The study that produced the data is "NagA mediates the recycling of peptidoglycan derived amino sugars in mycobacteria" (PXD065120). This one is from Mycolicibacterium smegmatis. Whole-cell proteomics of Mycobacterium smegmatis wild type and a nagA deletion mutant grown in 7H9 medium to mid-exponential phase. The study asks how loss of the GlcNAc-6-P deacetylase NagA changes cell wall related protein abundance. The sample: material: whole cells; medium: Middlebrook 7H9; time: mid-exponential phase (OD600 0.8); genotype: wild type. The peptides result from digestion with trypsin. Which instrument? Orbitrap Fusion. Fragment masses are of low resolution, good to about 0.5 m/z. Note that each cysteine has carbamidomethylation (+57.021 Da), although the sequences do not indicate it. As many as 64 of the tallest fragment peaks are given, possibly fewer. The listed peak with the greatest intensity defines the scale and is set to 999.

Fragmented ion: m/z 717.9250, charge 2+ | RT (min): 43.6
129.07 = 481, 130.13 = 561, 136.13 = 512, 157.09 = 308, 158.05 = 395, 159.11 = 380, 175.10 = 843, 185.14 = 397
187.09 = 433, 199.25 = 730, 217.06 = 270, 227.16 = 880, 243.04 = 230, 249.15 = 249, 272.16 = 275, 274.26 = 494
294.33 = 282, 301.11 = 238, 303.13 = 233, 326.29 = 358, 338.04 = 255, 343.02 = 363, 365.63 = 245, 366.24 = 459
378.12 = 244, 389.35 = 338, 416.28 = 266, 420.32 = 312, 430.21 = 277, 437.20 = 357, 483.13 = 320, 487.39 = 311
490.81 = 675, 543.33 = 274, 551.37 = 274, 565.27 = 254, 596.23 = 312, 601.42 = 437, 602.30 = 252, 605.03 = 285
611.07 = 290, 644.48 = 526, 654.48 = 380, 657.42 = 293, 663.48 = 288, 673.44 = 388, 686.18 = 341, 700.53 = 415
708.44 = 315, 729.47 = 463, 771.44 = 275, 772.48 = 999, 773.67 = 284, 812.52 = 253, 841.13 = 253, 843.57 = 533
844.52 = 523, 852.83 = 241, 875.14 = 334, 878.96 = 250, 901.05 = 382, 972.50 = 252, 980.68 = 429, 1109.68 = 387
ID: ILVEHAVASGAVLR, high
Bond coverage: 7 of 13
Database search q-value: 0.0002
Measured neutral mass: 1433.835 Da
Peak annotations:
  175.10 y(1)
  673.44 y(7)
  772.48 y(8)
  843.57 y(9)
  980.68 y(10)
  490.81 y(10)(2+)
  1109.68 y(11)
  605.03 y(12)(2+)
  227.16 b(2)
  326.29 b(3)
  663.48 b(6)
  199.25 a(2)
  773.67 y(8) isotope